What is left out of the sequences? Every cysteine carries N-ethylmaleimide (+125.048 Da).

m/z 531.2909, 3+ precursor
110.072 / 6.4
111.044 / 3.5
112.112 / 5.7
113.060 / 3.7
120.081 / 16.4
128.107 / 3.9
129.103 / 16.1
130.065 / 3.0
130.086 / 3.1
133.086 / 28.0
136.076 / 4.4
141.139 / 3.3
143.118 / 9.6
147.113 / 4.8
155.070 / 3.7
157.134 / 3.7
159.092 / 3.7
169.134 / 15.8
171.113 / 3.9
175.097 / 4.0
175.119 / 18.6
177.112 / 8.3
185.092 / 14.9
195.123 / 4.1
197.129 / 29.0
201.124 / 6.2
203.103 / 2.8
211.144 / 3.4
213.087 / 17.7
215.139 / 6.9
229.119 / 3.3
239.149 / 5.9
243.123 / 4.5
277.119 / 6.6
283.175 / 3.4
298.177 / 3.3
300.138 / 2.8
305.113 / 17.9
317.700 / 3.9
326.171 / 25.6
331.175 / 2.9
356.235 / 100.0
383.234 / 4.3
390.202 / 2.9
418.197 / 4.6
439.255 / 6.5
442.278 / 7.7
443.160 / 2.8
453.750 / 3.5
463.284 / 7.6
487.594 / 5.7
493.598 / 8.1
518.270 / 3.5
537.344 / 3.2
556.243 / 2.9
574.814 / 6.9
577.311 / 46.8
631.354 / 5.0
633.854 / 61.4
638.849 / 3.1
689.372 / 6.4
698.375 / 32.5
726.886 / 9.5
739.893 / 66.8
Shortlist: {"(+26.02)-LGELCVDLRPAVR": 0.65, "something unlisted": 0.35}
Assignments: [(356.235, "y6++"), (633.854, "y10++"), (577.311, "y9++"), (698.375, "y11++"), (197.129, "b2"), (326.171, "b3"), (175.119, "y1"), (169.134, "a2"), (143.118, "int. AV-CO"), (726.886, "y12++"), (442.278, "y4"), (463.284, "y8++"), (439.255, "b4"), (689.372, "y11-H2O++"), (201.124, "int. DL-CO"), (112.112, "a1"), (171.113, "int. AV"), (229.119, "int. DL"), (298.177, "a3"), (556.243, "int. LCVD"), (443.160, "int. CVD")]

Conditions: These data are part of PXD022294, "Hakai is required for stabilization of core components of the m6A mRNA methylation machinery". This one is from Drosophila melanogaster. Experimental condition: strain: S2R+; material: cells; genotype: control knockdown (lacZ dsRNA). The proteins were cleaved with trypsin. Instrument: Q Exactive Plus; fragmentation: HCD.